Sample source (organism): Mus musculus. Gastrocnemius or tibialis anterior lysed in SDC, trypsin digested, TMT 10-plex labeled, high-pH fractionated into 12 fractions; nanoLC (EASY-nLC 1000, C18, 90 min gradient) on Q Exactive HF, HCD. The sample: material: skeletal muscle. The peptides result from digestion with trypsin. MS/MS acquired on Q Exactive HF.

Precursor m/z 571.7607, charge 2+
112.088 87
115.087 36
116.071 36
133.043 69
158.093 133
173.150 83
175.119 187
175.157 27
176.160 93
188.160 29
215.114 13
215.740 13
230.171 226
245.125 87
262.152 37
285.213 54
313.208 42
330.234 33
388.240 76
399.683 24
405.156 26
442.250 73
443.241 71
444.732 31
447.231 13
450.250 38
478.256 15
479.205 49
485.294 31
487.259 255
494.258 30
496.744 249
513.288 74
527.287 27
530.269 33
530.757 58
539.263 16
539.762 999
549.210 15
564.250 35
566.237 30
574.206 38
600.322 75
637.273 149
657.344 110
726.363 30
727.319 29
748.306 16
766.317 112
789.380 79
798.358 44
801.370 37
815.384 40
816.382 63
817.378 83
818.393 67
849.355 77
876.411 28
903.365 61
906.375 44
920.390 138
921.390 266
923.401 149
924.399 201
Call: [+229.1629]-M[+15.9949]EASGC[+57.0215]SR, 99%
PTMs: a TMT 6/10/11-plex tag on the N-terminus, oxidation on M1 and carbamidomethylation on C6
Theoretical neutral mass: 1141.5059 Da
Precursor mass error: +0.8 ppm
Matched intensity: 48%
Backbone bonds with an ion: 6 of 7
Protein: Obscurin (Obscn, A2AAJ9)
Protein's organism: Mus musculus
Annotated peaks:
112.088 → imm R-NH3
133.043 → imm C(cam)
158.093 → y1-NH3
175.119 → y1
230.171 → intact tag
245.125 → y2-NH3
262.152 → y2
405.156 → y3-NH3
442.250 → b2-CH4SO
478.256 → a2
479.205 → y4
513.288 → b3-CH4SO
539.762 → precursor-CH4SO++
549.210 → y5-NH3
566.237 → y5
600.322 → b4-CH4SO
637.273 → y6
657.344 → b5-CH4SO
748.306 → y7-H2O
766.317 → y7
817.378 → b6-CH4SO